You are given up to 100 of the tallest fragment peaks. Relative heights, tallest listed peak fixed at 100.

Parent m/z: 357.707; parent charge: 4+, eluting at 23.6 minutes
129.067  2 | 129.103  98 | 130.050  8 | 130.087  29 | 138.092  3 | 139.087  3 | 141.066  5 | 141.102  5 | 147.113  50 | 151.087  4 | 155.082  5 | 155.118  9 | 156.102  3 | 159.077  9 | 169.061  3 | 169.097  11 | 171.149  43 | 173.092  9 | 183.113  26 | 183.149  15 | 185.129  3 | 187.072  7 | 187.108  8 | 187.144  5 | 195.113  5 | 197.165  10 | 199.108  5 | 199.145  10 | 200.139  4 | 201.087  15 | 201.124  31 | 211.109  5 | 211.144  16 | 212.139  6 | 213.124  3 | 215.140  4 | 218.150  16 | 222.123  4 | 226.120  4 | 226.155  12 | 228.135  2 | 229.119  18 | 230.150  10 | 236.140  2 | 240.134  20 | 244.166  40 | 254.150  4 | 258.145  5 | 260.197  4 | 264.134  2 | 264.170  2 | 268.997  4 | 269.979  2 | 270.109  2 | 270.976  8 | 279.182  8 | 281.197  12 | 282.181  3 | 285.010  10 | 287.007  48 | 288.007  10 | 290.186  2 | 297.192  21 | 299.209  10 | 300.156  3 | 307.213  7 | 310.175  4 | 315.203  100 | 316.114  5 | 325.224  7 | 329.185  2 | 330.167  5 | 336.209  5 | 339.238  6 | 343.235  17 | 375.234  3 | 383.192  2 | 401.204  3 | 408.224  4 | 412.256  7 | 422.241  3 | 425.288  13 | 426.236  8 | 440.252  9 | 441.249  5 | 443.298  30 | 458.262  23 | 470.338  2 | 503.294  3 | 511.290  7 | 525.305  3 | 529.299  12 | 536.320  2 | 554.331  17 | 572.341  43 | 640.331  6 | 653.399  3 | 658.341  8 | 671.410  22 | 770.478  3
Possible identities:
1. KTLDAEVVEKPAK	confident
Molecular formula: C63H110N16O21 | Share of listed intensity explained: 53% | Backbone bonds with an ion: 11 of 12 | From protein: Negative elongation factor A (NELFA, Q9H3P2) | Observed mass: 1426.799 Da
Assigned peaks: 147.113 y1, 218.150 y2, 315.203 y3, 443.298 y4, 572.341 y5, 671.410 y6, 336.209 y6++, 770.478 y7, 230.150 b2, 343.235 b3, 458.262 b4, 529.299 b5, 658.341 b6, 129.103 y1-H2O, 130.087 y1-NH3, 200.139 y2-H2O, 201.124 y2-NH3, 297.192 y3-H2O, 425.288 y4-H2O, 554.331 y5-H2O, 653.399 y6-H2O, 212.139 b2-H2O, 213.124 b2-NH3, 325.224 b3-H2O, 440.252 b4-H2O, 511.290 b5-H2O, 640.331 b6-H2O, 300.156 int(LDA), 316.114 int(DAE), 330.167 int(TLD), 401.204 int(TLDA), 426.236 int(EKPA)

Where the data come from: Source organism: Homo sapiens. The peptides come from proteins digested with trypsin. How were the ions fragmented? By HCD.